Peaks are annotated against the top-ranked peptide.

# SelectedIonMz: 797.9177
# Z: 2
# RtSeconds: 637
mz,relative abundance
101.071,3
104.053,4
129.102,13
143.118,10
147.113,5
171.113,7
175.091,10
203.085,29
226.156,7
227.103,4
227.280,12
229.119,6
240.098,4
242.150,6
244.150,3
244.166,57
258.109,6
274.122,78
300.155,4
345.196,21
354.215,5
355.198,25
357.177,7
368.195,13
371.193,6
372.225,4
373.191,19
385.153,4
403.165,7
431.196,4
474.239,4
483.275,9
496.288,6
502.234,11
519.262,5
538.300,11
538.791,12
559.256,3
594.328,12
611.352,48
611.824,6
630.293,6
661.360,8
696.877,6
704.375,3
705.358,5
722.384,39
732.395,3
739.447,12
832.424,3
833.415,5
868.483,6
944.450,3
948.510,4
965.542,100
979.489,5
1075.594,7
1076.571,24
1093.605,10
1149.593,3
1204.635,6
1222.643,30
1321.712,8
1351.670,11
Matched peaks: y1 = 147.113, y2 = 244.166, y3 = 372.225, y6 = 611.352, y7 = 739.447, y8 = 868.483, y9 = 965.542, y9++ = 483.275, y10 = 1093.605, y11 = 1222.643, y11++ = 611.824, y12 = 1321.712, y12++ = 661.360, y13++ = 696.877, y14++ = 732.395, b2 = 203.085, b3 = 274.122, b4 = 373.191, b5 = 502.234, b6 = 630.293, b13 = 1351.670, y1-H2O = 129.102, y2-H2O = 226.156, y3-H2O = 354.215, y3-NH3 = 355.198, y6-NH3 = 594.328, y9-NH3 = 948.510, y10-H2O = 1075.594, y10-NH3 = 1076.571, y10-H2O++ = 538.300, y10-NH3++ = 538.791, y11-H2O = 1204.635, a2 = 175.091, a4 = 345.196, a5 = 474.239, internal AV-CO = 143.118, internal AV = 171.113, internal PE = 227.103, internal VE = 229.119, internal EQ-H2O = 240.098, internal AAV = 242.150, internal EQ = 258.109, internal AVE = 300.155, internal VEQ = 357.177, internal PAAQ = 368.195, internal AAVE = 371.193, imm(Q) = 101.071, imm(M) = 104.053
Sequence: MAAVEQPEKPAAQPK (prob. 99%)
Elemental formula: C69H115N19O22S | Theoretical neutral mass: 1593.8185 Da | Mass error: +1.5 ppm | Matched intensity: 86% | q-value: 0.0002 | Measured neutral mass: 1593.821 Da | Order not shown by the fragments: P10-A12

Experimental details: Digestion protease: trypsin. Fragmentation method: HCD.